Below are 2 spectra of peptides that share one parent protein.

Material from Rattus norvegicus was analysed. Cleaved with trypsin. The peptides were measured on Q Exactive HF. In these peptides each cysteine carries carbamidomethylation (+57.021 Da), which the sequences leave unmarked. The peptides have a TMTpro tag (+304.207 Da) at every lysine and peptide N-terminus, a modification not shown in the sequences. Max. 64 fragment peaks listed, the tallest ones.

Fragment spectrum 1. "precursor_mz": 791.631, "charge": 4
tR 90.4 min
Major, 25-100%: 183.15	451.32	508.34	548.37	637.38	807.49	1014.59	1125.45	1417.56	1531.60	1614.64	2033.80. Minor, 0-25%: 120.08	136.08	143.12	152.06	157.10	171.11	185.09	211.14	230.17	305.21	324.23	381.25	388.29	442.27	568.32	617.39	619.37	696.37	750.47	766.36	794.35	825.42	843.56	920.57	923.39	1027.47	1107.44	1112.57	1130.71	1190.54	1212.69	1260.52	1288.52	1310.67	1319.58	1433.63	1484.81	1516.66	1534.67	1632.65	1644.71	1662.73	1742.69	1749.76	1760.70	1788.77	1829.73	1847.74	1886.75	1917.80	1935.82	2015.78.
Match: HGS(ph)GAESDYENTQSGEPLLGLEGK
Probability: 99%
Explained peaks:
ion	m/z
imm Y	136.08
internal LG-CO	143.12
internal LG	171.11
internal PL-CO	183.15
internal PL	211.14
cleaved tag	305.21
internal PLL	324.23
internal PLLG	381.25
b1	442.27
y1	451.32
y2	508.34
b3-H3PO4	568.32
y3-H2O	619.37
y3	637.38
b5-H3PO4	696.37
y4	750.47
a5	766.36
b5	794.35
y5	807.49
b6-H3PO4	825.42
y6	920.57
b6	923.39
b8-H3PO4	1027.47
b8-H2O	1107.44
b8	1125.45
y8	1130.71
b9-H3PO4	1190.54
a9	1260.52
b9	1288.52
b10-H3PO4	1319.58
b10	1417.56
b11-H3PO4	1433.63
b11	1531.60
b12-H3PO4	1534.67
b12-H2O	1614.64
b12	1632.65
b13-H3PO4	1662.73
b13-H2O	1742.69
b14-H3PO4	1749.76
b13	1760.70
b14-H2O	1829.73
b14	1847.74
b15-H2O	1886.75
b16-H3PO4	1935.82
b16-H2O	2015.78
b16	2033.80

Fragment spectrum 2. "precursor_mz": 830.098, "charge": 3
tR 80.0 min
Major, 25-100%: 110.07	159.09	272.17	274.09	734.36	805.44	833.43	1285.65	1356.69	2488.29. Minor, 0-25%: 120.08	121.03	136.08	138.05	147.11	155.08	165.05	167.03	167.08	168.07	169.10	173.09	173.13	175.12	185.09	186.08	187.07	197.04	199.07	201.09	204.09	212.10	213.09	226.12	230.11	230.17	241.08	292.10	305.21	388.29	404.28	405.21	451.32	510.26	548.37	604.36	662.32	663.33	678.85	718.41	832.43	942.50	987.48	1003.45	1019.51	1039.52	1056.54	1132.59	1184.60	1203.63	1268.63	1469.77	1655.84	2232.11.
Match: ENDAVWLATQNHSTLVTER
Probability: 99%
Explained peaks:
ion	m/z
imm H	110.07
internal AT-H2O	155.08
imm W	159.09
internal AT	173.09
y1	175.12
internal DA	187.07
internal TQ-H2O	212.10
internal TQ	230.11
cleaved tag	305.21
y3	405.21
b3	663.33
y12++	678.85
y6	718.41
b4	734.36
y7	805.44
b5	833.43
y8	942.50
b6	1019.51
y9-NH3	1039.52
y9	1056.54
b7	1132.59
y10	1184.60
b8	1203.63
y11-NH3	1268.63
y11	1285.65
y12	1356.69
y13	1469.77
y14	1655.84
parent	2488.29

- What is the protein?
  ARF GTPase-activating protein GIT1 (Git1, Q9Z272).

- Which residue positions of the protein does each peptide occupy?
  ENDAVWLATQNHSTLVTER (300-318), HGSGAESDYENTQSGEPLLGLEGK (599-622).

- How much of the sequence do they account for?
  6% of the protein: 43 of 770 residues.